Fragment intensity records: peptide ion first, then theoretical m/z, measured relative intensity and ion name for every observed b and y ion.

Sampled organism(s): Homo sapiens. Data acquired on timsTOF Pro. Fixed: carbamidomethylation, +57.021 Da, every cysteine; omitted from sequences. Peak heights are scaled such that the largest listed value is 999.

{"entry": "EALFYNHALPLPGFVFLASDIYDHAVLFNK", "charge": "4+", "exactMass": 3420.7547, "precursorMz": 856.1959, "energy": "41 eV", "mz": [408.224, 472.253, 521.308, 553.785, 578.793, 691.414, 711.357, 712.372, 785.906, 803.417, 943.500, 946.442, 1028.531, 1059.526, 1077.057, 1106.563, 1269.663, 1421.706], "intensity": [351, 577, 482, 999, 839, 613, 131, 619, 820, 755, 166, 392, 505, 351, 434, 488, 345, 339], "ann": ["y_3", "y_8^2+", "y_4", "y_9^2+", "b_10^2+", "y_6", "y_12^2+", "b_13^2+", "b_14^2+", "y_14^2+", "y_8", "b_8", "y_18^2+", "b_9", "y_19^2+", "y_9", "b_11", "y_12"]}

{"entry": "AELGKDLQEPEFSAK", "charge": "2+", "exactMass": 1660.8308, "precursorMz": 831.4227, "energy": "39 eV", "mz": [305.182, 499.287, 614.314, 678.346, 727.398, 807.388, 855.457, 984.500, 1163.558, 1357.663], "intensity": [999, 935, 679, 727, 583, 448, 512, 935, 536, 591], "ann": ["y_3", "b_5", "b_6", "y_6", "b_7", "y_7", "b_8", "b_9", "y_10", "b_12"]}

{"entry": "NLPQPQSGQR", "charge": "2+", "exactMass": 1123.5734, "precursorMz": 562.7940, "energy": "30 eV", "mz": [360.199, 575.290, 672.342, 822.410, 897.454], "intensity": [182, 178, 999, 30, 278], "ann": ["y_3", "y_5", "y_6", "b_8", "y_8"]}

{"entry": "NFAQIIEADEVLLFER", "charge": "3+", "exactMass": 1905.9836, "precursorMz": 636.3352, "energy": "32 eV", "mz": [333.156, 451.230, 564.314, 574.298, 677.398, 687.382, 776.466, 816.425, 887.462, 905.509, 1020.536, 1220.616, 1230.600], "intensity": [443, 591, 598, 450, 478, 408, 999, 169, 141, 591, 422, 809, 464], "ann": ["b_3", "y_3", "y_4", "b_5", "y_5", "b_6", "y_6", "b_7", "b_8", "y_7", "y_8", "y_10", "b_11"]}

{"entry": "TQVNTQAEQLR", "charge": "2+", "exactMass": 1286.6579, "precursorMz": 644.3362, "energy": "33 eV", "mz": [230.114, 329.182, 416.262, 443.225, 544.273, 545.304, 616.341, 744.400, 845.448, 959.490, 1058.559], "intensity": [560, 604, 417, 113, 205, 344, 651, 384, 670, 999, 519], "ann": ["b_2", "b_3", "y_3", "b_4", "b_5", "y_4", "y_5", "y_6", "y_7", "y_8", "y_9"]}

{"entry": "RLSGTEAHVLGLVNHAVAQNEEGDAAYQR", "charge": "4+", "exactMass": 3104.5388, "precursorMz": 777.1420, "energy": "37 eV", "mz": [426.720, 476.254, 532.796, 537.278, 561.307, 608.315, 617.849, 644.336, 667.383, 715.373, 723.342, 724.404, 761.350, 780.363, 792.934, 828.452, 852.432, 877.987, 909.406, 936.435, 951.501, 977.534, 992.977, 1021.488, 1038.449, 1064.585, 1078.030, 1127.564, 1152.492, 1280.550, 1351.587, 1447.802, 1450.656], "intensity": [399, 500, 390, 294, 458, 461, 999, 199, 336, 526, 300, 268, 294, 378, 300, 285, 59, 419, 291, 294, 116, 175, 297, 170, 265, 256, 291, 440, 291, 208, 27, 33, 101], "ann": ["b_8^2+", "b_9^2+", "b_10^2+", "y_4", "b_11^2+", "y_5", "b_12^2+", "b_6", "b_13^2+", "b_7", "y_6", "b_14^2+", "y_14^2+", "y_7", "b_15^2+", "b_16^2+", "b_8", "b_17^2+", "y_8", "y_17^2+", "b_9", "b_19^2+", "y_18^2+", "y_19^2+", "y_9", "b_10", "y_20^2+", "y_21^2+", "y_10", "y_11", "y_12", "b_14", "y_13"]}

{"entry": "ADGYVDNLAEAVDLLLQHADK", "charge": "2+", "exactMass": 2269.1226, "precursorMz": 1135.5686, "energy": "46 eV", "mz": [470.236, 598.294, 621.251, 711.378, 735.294, 824.462, 848.378, 937.547, 1119.495, 1218.564, 1222.679, 1422.759], "intensity": [615, 628, 536, 549, 311, 503, 529, 66, 999, 291, 318, 370], "ann": ["y_4", "y_5", "b_6", "y_6", "b_7", "y_7", "b_8", "y_8", "b_11", "b_12", "y_11", "y_13"]}

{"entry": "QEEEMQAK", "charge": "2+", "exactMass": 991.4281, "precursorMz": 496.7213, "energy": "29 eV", "mz": [346.208, 387.151, 477.249, 606.292, 735.334, 846.330], "intensity": [482, 68, 999, 584, 748, 625], "ann": ["y_3", "b_3", "y_4", "y_5", "y_6", "b_7"]}

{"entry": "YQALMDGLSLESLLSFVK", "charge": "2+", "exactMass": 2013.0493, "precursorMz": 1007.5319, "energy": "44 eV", "mz": [292.129, 363.166, 393.250, 476.250, 480.282, 607.291, 706.450, 722.318, 793.482, 892.423, 922.524, 1035.609, 1122.641, 1292.746, 1421.698, 1538.813], "intensity": [594, 999, 480, 354, 360, 137, 519, 394, 588, 308, 371, 405, 748, 337, 240, 377], "ann": ["b_2", "b_3", "y_3", "b_4", "y_4", "b_5", "y_6", "b_6", "y_7", "b_8", "y_8", "y_9", "y_10", "y_12", "b_13", "y_14"]}

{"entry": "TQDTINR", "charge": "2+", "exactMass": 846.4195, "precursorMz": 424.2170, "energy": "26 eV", "mz": [289.162, 345.140, 402.246, 503.294, 618.321, 746.379], "intensity": [849, 496, 886, 548, 623, 999], "ann": ["y_2", "b_3", "y_3", "y_4", "y_5", "y_6"]}

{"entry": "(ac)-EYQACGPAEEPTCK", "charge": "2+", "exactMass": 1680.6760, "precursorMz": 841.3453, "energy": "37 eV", "mz": [463.182, 505.244, 534.219, 634.286, 763.329, 919.361, 931.419, 988.440, 1148.471, 1219.508, 1347.567], "intensity": [999, 973, 902, 610, 469, 699, 645, 389, 619, 203, 495], "ann": ["b_3", "y_4", "b_4", "y_5", "y_6", "b_8", "y_8", "y_9", "y_10", "y_11", "y_12"]}

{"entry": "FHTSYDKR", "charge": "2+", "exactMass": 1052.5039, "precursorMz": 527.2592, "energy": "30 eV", "mz": [285.135, 303.214, 386.182, 668.336, 751.305, 769.384, 879.400], "intensity": [437, 777, 999, 590, 562, 860, 555], "ann": ["b_2", "y_2", "b_3", "y_5", "b_6", "y_6", "b_7"]}